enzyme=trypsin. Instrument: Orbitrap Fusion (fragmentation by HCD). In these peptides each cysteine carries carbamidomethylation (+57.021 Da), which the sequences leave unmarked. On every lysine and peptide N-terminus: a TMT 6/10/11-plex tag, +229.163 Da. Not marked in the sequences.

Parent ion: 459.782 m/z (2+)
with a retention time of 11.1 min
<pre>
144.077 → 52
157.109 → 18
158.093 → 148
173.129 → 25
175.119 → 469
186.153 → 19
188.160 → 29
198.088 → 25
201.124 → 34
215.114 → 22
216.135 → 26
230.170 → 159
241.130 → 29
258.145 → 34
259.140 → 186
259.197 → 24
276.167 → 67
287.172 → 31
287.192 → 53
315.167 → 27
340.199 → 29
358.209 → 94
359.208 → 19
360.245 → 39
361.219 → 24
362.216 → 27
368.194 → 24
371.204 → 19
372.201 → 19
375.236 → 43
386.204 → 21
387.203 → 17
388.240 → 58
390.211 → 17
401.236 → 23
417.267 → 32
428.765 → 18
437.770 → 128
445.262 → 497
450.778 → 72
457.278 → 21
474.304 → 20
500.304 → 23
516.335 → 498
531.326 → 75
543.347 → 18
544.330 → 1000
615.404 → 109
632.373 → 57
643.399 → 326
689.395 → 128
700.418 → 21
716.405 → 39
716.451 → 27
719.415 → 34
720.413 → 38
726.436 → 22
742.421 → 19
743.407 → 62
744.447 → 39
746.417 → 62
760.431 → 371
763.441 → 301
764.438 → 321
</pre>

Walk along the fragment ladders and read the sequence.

The precursor, m/z 459.782 with charge state 2+, has neutral mass 917.549 Da.

y fragments, read from the C-terminus, starting with one water and one proton (19.018):
y1 175.119: +156.101 = R
y2 276.167: +101.048 = T
y3 375.236: +99.069 = V
y4 474.304: +99.068 = V
y5 531.326: +57.022 = G
y6 632.373: +101.047 = T
Difference between MH+ and the last y ion: 286.18 = G with the terminal +229.16

b ions: N-terminus first, starting mass one proton (1.007):
b1 287.192: +286.185 = G with the terminal +229.16
b2 388.240: +101.048 = T
b3 445.262: +57.022 = G
b4 544.330: +99.068 = V
b5 643.399: +99.069 = V
b6 744.447: +101.048 = T
From the last b ion to the whole peptide (MH+ - H2O): 156.10 = R

Peptide match GTGVVTR; calc. mass 917.550 Da.

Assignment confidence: 99%
Fragment assignments:
b(4) 544.330
a(4) 516.335
b(3) 445.262
y(1) 175.119
b(5) 643.399
y(2)-NH3 259.140
cleaved tag 230.170
y(1)-NH3 158.093
a(5) 615.404
y(3)-NH3 358.209
y(5) 531.326
prec-H2O++ 450.778
y(2) 276.167
b(2) 388.240
y(6) 632.373
b(1) 287.192
y(3) 375.236
b(6) 744.447
a(2) 360.245
int VT 201.124
int TGV 258.145
a(3) 417.267
a(6) 716.451
int VT-CO 173.129
a(1) 259.197
b(6)-H2O 726.436
y(4)-NH3 457.278
y(4) 474.304
y(1)-H2O 157.109